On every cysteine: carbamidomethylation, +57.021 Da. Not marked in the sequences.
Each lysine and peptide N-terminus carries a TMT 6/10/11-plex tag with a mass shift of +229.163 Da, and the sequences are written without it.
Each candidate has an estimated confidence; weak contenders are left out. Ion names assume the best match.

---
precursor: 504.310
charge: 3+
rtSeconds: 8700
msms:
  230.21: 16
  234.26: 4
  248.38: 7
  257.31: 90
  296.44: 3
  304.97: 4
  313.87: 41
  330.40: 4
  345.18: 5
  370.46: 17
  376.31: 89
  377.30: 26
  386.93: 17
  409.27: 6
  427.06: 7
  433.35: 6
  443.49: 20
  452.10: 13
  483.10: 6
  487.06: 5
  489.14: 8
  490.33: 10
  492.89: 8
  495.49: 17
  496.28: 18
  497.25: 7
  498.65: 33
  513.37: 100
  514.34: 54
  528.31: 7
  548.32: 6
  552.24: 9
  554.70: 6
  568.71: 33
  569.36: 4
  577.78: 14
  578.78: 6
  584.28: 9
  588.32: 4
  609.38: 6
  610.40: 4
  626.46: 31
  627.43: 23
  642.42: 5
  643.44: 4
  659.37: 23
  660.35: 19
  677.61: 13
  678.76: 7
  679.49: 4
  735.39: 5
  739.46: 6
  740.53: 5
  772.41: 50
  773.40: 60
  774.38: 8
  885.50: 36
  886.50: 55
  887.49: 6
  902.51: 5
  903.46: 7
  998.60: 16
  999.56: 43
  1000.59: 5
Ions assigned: {"y(1) +K": 376.31, "y(2) +H": 513.37, "y(2)(2+)": 257.31, "y(3) +L": 626.46, "y(3)(2+)": 313.87, "y(4) +L": 739.46, "y(4)(2+)": 370.46, "y(5)(2+) +L": 427.06, "y(8)(2+) +WGA": 584.28, "b(1) +D": 345.18, "b(3) +WG": 588.32, "b(4) +A": 659.37, "b(5) +L": 772.41, "b(5)(2+)": 386.93, "b(6) +L": 885.50, "b(6)(2+)": 443.49, "b(7) +L": 998.60, "b(8)(2+) +H": 568.71, "y(2)-NH3": 496.28, "y(3)-NH3": 609.38, "prec-H2O(3+)": 498.65, "y(1) M+1": 377.30, "y(2)-NH3 M+1": 497.25}
Candidate sequences:
1) DWGALLLHK: 0.99
Mods: only the fixed ones; Elemental formula: C66[13C]8H117N15[15N]2O16; Matched intensity: 58%; Backbone bonds with an ion: 7 of 8; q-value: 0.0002; Precursor neutral mass: 1509.908 Da; Order taken from the database: W2-G3

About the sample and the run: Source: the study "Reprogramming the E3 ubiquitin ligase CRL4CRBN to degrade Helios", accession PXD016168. Organism of origin: Homo sapiens. Digestion: trypsin. Run on Orbitrap Fusion Lumos, fragmented with CID. Fragment tolerance: 0.5 m/z.